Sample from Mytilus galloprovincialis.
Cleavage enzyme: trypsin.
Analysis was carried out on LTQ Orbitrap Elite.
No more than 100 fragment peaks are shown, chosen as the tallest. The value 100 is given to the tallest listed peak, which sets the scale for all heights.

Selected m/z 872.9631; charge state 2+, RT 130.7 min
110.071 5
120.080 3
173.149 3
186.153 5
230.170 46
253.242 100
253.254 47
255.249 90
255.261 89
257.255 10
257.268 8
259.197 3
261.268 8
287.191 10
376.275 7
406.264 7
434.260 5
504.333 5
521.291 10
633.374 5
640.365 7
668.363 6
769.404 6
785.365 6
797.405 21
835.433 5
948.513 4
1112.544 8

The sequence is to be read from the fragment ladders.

Converting the precursor at m/z 872.9631 (2+) to neutral mass gives 1743.912 Da.

From a start of water plus a proton (19.018), the y ions read from the C-terminal end:
y1 376.275: +357.257 = K(+229.16)
y2 504.333: +128.058 = Q
y3 633.374: +129.041 = E
y5 835.433: +202.059 = a gap consistent with A + M, or D + S
y6 948.513: +113.080 = L/I
Whole peptide (MH+) minus the last y ion: 796.41 = an open gap

b series from the N-terminal end, starting value H+ (1.007):
b1 287.191: +286.184 = G with the terminal +229.16
b2 434.260: +147.069 = F
b3 521.291: +87.031 = S
b4 668.363: +147.072 = F
b5 797.405: +129.042 = E
b? 1112.544: +315.139 = a gap consistent with E + W
From the last b ion to the whole peptide (MH+, less water): 614.36 = an open gap

That gives [TMT6plex]-GFSFEL{202.059}EQK[TMT6plex]; these steps do not settle the rest. Any L could be I.

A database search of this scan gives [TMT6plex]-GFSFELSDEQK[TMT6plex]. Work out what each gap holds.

- SD: calculated 202.059, observed 202.059
Peptide mass: 1743.909 Da (calculated).

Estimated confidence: firm, 99%
Matched peaks: [(376.275, "y1+"), (504.333, "y2+"), (633.374, "y3+"), (835.433, "y5+"), (948.513, "y6+"), (287.191, "b1+"), (434.260, "b2+"), (521.291, "b3+"), (668.363, "b4+"), (797.405, "b5+"), (1112.544, "b8+"), (259.197, "a1+"), (406.264, "a2+"), (640.365, "a4+"), (769.404, "a5+"), (120.080, "immonium F"), (230.170, "cleaved tag")]